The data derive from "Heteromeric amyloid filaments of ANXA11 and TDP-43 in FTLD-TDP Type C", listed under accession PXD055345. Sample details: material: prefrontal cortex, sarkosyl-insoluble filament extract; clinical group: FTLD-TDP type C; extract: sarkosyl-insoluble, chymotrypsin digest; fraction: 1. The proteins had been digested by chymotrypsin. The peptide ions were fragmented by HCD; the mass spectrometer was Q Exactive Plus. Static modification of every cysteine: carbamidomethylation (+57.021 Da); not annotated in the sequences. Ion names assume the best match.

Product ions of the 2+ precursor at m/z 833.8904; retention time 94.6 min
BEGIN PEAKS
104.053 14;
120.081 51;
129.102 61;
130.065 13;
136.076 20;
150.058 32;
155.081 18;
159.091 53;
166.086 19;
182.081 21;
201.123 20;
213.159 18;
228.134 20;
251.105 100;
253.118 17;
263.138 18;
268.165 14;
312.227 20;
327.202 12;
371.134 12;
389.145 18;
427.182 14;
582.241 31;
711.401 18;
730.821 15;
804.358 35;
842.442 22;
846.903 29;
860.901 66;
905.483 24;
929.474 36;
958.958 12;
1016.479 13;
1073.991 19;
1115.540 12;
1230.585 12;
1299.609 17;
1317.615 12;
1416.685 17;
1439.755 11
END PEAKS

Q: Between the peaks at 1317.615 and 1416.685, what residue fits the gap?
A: Gap: 99.070 | Match: valine (V) | Residue mass: 99.068

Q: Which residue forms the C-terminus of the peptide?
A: It is methionine (M).

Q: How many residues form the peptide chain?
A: It contains 15 residues.

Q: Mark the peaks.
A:
150.06 y1 +M
251.11 y2 +T
155.08 b2 +GP
268.17 b3 +I
711.40 b7
842.44 b8 +M
929.47 b9 +S
1230.59 b11 +WD
1317.62 b12 +S
1416.69 b13 +V
1299.61 b12-H2O
371.13 int. SWD-H2O
389.15 int. SWD
104.05 imm(M)
159.09 imm(W)

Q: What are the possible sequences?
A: GPIKSIDMSWDSVTM (99%)

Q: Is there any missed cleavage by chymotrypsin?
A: 1 found, after W10.

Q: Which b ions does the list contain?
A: b2, b3, b7, b8, b9, b11, b12 and b13.